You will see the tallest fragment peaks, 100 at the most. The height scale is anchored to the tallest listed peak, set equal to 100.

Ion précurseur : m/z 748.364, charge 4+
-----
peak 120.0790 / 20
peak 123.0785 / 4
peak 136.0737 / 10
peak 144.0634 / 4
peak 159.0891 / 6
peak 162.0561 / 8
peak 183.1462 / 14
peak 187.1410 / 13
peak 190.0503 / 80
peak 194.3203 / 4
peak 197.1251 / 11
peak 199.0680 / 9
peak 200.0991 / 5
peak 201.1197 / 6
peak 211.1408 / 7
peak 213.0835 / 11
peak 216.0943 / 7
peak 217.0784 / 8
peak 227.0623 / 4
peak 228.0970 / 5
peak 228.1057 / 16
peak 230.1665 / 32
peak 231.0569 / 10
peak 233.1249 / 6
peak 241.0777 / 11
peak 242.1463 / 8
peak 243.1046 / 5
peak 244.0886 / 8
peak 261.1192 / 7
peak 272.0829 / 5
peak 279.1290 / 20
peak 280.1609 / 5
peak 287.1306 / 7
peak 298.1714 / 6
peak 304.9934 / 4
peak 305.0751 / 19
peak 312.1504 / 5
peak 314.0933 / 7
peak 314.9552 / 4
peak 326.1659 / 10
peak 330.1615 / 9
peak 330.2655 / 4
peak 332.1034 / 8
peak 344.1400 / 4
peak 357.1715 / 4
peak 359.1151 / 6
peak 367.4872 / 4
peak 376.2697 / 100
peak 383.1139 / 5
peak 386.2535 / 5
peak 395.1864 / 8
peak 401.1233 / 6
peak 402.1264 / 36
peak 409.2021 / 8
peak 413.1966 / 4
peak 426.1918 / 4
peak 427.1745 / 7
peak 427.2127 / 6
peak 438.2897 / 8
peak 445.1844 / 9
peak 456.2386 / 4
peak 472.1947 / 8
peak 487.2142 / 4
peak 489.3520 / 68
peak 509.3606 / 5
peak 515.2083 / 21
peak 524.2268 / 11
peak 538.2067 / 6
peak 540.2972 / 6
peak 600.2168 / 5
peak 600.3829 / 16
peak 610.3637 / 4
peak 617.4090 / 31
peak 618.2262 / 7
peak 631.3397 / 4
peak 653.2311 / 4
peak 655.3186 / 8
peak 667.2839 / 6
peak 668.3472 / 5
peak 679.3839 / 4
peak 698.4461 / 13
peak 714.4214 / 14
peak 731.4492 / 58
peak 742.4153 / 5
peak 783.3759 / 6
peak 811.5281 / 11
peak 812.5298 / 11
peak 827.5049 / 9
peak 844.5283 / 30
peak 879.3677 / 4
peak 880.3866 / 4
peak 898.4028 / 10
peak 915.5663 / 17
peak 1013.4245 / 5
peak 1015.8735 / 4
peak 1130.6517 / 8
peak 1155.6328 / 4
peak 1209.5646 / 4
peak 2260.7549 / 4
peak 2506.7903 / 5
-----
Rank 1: [Acetyl]-M[Oxidation]DPLSELQDDLTLDDTSQALNQLK[TMT6plex] (90%)
PTMs: acetylation on the N-terminus, oxidation on M1 and a TMT 6/10/11-plex tag on K24
Formula: C123[13C]4H209N30[15N]O49S
Calculated monoisotopic mass: 2989.4641 Da
Intensity explained: 69%
Backbone bonds with an ion: 11 of 23
Protein match: Rho GTPase-activating protein 1 (Arhgap1, Q5FWK3)
Location: 1-24
Species: Mus musculus
Peaks accounted for:
- 376.2697: y1
- 489.3520: y2
- 617.4090: y3
- 731.4492: y4
- 844.5283: y5
- 915.5663: y6
- 1130.6517: y8
- 190.0503: b1
- 305.0751: b2
- 402.1264: b3
- 515.2083: b4
- 600.3829: y3-NH3
- 714.4214: y4-NH3
- 827.5049: y5-NH3
- 241.0777: b2-CH4SO
- 667.2839: b6-CH4SO
- 162.0561: a1
- 487.2142: a4
- 183.1462: internal PL-CO
- 199.0680: internal SE-H2O
- 200.0991: internal QA
- 201.1197: internal LS
- 211.1408: internal PL
- 213.0835: internal DP
- 216.0943: internal SQ
- 217.0784: internal SE
- 231.0569: internal DD
- 242.1463: internal LQ
- 243.1046: internal NQ
- 244.0886: internal QD
- 280.1609: internal PLS-H2O
- 287.1306: internal SQA
- 298.1714: internal PLS
- 312.1504: internal LSE-H2O
- 314.0933: internal DDT-H2O
- 326.1659: internal DPL
- 330.1615: internal LSE
- 332.1034: internal DDT
- 344.1400: internal DDL
- 357.1715: internal LQD
- 359.1151: internal QDD
- 413.1966: internal DPLS
- 427.2127: internal PLSE
- 445.1844: internal DDLT
- 472.1947: internal LQDD
- 540.2972: internal PLSEL
- 668.3472: internal PLSELQ
- 230.1665: whole tag

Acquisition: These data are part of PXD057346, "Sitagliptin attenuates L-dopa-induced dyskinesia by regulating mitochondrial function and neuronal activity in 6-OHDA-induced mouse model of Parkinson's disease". The material is from Mus musculus. Recorded for this sample: run type: fraction series; material: striatum; mixed conditions: vehicle + L-dopa and sitagliptin + L-dopa; fraction: fraction 05. Proteins were proteolysed with trypsin. Instrument: Orbitrap Exploris 240; fragmentation: HCD.